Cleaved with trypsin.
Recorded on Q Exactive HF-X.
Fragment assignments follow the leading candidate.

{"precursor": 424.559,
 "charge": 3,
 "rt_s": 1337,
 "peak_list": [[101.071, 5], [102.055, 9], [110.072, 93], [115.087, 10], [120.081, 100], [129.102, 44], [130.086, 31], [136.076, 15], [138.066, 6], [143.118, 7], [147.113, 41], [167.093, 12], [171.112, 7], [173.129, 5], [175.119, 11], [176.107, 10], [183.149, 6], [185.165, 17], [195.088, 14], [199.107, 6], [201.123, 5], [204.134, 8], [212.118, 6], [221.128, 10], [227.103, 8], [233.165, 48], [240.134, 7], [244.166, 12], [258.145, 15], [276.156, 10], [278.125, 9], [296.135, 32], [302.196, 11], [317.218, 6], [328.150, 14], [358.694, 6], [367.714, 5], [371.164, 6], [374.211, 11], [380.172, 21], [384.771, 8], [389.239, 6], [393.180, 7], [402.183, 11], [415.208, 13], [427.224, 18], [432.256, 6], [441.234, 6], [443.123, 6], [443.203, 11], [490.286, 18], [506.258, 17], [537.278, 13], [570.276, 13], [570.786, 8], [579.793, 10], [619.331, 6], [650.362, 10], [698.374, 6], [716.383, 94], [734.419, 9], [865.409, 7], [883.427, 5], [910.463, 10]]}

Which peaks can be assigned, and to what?
147.113 → y1 +K
276.156 → y2 +E
389.239 → y3 +L
490.286 → y4 +T
619.331 → y5 +E
716.383 → y6 +P
358.694 → y6++
427.224 → y7++ +H
910.463 → y8 +G
506.258 → y9++ +T
579.793 → y10++ +F
883.427 → b8
129.102 → y1-H2O
130.086 → y1-NH3
258.145 → y2-H2O
698.374 → y6-H2O
570.786 → y10-H2O++
233.165 → a2
167.093 → int. GH-CO
195.088 → int. GH
199.107 → int. PE-CO
227.103 → int. PE
278.125 → int. TGH-H2O
296.135 → int. TGH
328.150 → int. PET
441.234 → int. PETL
443.203 → int. FTGH
570.276 → int. PETLE
102.055 → imm. E
110.072 → imm. H
120.081 → imm. F

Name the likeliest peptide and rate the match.
1) LFTGHPETLEK [99%]

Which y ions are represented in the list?
y1, y2, y3, y4, y5, y6, y7, y8, y9 and y10.

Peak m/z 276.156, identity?
m/z 276.156, ion y2, the last 2 residues (EK), charge 1+.